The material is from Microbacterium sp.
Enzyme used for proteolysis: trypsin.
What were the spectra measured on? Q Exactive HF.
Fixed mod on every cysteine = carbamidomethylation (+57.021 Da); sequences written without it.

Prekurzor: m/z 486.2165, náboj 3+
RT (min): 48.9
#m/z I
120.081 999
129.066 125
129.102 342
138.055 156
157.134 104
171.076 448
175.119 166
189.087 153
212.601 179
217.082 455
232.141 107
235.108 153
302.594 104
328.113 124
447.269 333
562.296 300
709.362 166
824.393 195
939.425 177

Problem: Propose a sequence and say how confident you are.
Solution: TDFGPDDFDSKGR
Est. probability: 99%
Alternative assignments: none found

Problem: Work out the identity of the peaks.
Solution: [(120.08, "imm. F"), (175.12, "y1"), (189.09, "a2"), (217.08, "b2"), (232.14, "y2"), (328.11, "internal PDD"), (447.27, "y4"), (562.30, "y5"), (709.36, "y6"), (824.39, "y7"), (939.43, "y8")]

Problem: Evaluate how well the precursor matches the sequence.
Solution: The theoretical m/z is 486.2162, which gives an error of +0.7 ppm.

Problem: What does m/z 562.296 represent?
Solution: The ion y5 gives the peak at m/z 562.296; it corresponds to the last 5 residues (DSKGR), charge 1+.